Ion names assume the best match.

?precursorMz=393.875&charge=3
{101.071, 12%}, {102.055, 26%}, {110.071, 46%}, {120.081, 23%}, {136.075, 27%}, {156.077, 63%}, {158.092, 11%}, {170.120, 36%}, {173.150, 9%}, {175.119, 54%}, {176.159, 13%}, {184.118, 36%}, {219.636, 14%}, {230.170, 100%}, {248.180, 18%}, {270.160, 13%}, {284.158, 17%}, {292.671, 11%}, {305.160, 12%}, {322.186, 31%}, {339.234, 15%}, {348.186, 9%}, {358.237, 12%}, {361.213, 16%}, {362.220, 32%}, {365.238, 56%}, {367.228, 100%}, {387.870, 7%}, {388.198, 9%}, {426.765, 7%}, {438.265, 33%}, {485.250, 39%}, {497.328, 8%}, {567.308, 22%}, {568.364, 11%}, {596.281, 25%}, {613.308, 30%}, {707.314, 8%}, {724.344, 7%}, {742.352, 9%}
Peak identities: 101.071 imm. Q | 102.055 imm. E | 110.071 imm. H | 120.081 imm. F | 136.075 imm. Y | 158.092 y1-NH3+ | 175.119 y1+ | 184.118 b1++ | 219.636 b2++ | 230.170 tag ion | 284.158 b3++ | 305.160 y2-NH3+ | 322.186 y2+ | 339.234 a1+ | 348.186 b4++ | 367.228 b1+ | 387.870 prec-H2O+++ | 388.198 prec-NH3+++ | 438.265 b2+ | 485.250 y3+ | 567.308 b3+ | 596.281 y4-NH3+ | 613.308 y4+ | 724.344 y5-H2O+ | 742.352 y5+
Sequence: (tmt)-HAEQYFR [very strong, 99%]
Modifications: a TMT 6/10/11-plex tag on the N-terminus | Calculated mass: 1178.6035 Da | Share of listed intensity explained: 70% | Bonds covered: 6 of 6 | Precursor neutral mass: 1178.603 Da | Stretches of unproven order: none

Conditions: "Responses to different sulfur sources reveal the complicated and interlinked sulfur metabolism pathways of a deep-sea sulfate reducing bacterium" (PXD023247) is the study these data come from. Biological source: Oceanidesulfovibrio marinus. Recorded for this sample: run type: fraction series; strain: CS1; material: cells. The enzyme used for digestion was trypsin. Spectra from Q Exactive Plus, fragmentation method HCD.